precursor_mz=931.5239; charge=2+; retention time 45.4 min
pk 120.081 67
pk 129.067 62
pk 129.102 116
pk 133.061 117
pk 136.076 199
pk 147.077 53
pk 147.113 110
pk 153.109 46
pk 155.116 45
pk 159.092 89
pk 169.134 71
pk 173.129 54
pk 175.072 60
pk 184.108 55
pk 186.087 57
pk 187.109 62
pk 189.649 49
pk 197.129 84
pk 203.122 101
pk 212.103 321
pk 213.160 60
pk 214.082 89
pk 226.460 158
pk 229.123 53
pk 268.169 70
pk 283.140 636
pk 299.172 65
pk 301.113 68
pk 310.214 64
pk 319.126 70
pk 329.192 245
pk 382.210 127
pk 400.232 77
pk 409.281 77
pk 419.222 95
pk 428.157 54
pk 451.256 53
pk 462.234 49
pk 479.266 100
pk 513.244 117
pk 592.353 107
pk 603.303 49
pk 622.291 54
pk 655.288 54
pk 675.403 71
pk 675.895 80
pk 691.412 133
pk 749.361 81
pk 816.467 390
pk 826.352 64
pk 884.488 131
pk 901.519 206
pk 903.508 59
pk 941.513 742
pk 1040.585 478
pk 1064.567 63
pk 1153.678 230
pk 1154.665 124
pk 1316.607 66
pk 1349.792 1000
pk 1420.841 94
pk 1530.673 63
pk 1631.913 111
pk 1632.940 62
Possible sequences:
1. VMPNAPVIVGGGVSALAPGR (confidence 0.90)
PTMs: none; Calculated monoisotopic mass: 1861.0244 Da; Precursor error: +4.8 ppm; Share of listed intensity explained: 63%; Bond coverage: 9 of 19; Precursor neutral mass: 1861.033 Da
Interpreted peaks:
pk 120.081 67 = n/a
pk 129.067 62 = n/a
pk 129.102 116 = n/a
pk 133.061 117 = n/a
pk 136.076 199 = n/a
pk 147.077 53 = n/a
pk 147.113 110 = n/a
pk 153.109 46 = n/a
pk 155.116 45 = n/a
pk 159.092 89 = n/a
pk 169.134 71 = int PV-CO
pk 173.129 54 = n/a
pk 175.072 60 = n/a
pk 184.108 55 = int PN-CO
pk 186.087 57 = int NA
pk 187.109 62 = int VS
pk 189.649 49 = n/a
pk 197.129 84 = int PV
pk 203.122 101 = a2+
pk 212.103 321 = int PN
pk 213.160 60 = int VI
pk 214.082 89 = n/a
pk 226.460 158 = n/a
pk 229.123 53 = n/a
pk 268.169 70 = n/a
pk 283.140 636 = int PNA
pk 299.172 65 = n/a
pk 301.113 68 = n/a
pk 310.214 64 = int PVI
pk 319.126 70 = n/a
pk 329.192 245 = y3+
pk 382.210 127 = int NAPV
pk 400.232 77 = y4+
pk 409.281 77 = int PVIV
pk 419.222 95 = n/a
pk 428.157 54 = n/a
pk 451.256 53 = n/a
pk 462.234 49 = n/a
pk 479.266 100 = n/a
pk 513.244 117 = b5+
pk 592.353 107 = n/a
pk 603.303 49 = n/a
pk 622.291 54 = n/a
pk 655.288 54 = n/a
pk 675.403 71 = y15++
pk 675.895 80 = n/a
pk 691.412 133 = n/a
pk 749.361 81 = n/a
pk 816.467 390 = y18++
pk 826.352 64 = n/a
pk 884.488 131 = y10+
pk 901.519 206 = n/a
pk 903.508 59 = b9-H2O+
pk 941.513 742 = y11+
pk 1040.585 478 = y12+
pk 1064.567 63 = n/a
pk 1153.678 230 = y13+
pk 1154.665 124 = n/a
pk 1316.607 66 = n/a
pk 1349.792 1000 = y15+
pk 1420.841 94 = y16+
pk 1530.673 63 = n/a
pk 1631.913 111 = y18+
pk 1632.940 62 = n/a

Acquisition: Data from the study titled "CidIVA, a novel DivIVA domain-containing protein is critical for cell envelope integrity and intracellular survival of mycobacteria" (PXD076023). Protease used: trypsin. The fragmentation method was HCD, and the measurements were made on orbitrap.